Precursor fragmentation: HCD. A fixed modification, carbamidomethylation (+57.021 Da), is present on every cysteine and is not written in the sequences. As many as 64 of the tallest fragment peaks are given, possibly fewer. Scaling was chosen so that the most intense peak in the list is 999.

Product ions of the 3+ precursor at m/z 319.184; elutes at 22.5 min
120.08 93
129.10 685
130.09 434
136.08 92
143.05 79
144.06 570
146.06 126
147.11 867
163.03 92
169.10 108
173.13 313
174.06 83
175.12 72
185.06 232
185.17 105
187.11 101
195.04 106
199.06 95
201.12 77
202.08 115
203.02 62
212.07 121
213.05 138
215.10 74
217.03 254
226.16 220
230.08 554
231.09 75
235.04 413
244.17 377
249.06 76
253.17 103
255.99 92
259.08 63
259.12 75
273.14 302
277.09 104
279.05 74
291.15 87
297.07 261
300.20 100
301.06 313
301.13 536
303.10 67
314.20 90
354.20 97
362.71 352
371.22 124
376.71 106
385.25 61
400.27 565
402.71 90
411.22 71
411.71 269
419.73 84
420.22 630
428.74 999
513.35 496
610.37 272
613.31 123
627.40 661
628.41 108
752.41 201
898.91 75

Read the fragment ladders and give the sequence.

A precursor at m/z 319.184 with charge 3+ means a neutral mass of 954.530 Da.

y series, read from the C-terminus, beginning at water plus a proton (19.018):
y1 147.11: +128.09 = K
y2 244.17: +97.06 = P
y3 400.27: +156.10 = R
y4 513.35: +113.08 = L/I
y5 627.40: +114.05 = N
Step from the last y ion to MH+: 328.14 = an open gap

From these steps alone: [328.14]NLRPK. L stands for leucine or isoleucine, which have the same mass.

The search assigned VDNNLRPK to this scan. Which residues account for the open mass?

VDN accounts for the 328.14 gap (calc. 328.138).
Total: 954.525 Da calculated, 954.530 Da from the precursor.

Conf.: very high
Fragment ions:
ion	m/z
y7 2+	428.74
y1	147.11
y1-H2O	129.10
y5	627.40
y7-NH3 2+	420.22
y3	400.27
DN internal	230.08
y4	513.35
y1-NH3	130.09
y2	244.17
y6-NH3 2+	362.71
y5-NH3	610.37
y2-H2O	226.16
y6 2+	371.22
DN-CO internal	202.08
a2	187.11
y5 2+	314.20
y7-H2O 2+	419.73
b2	215.10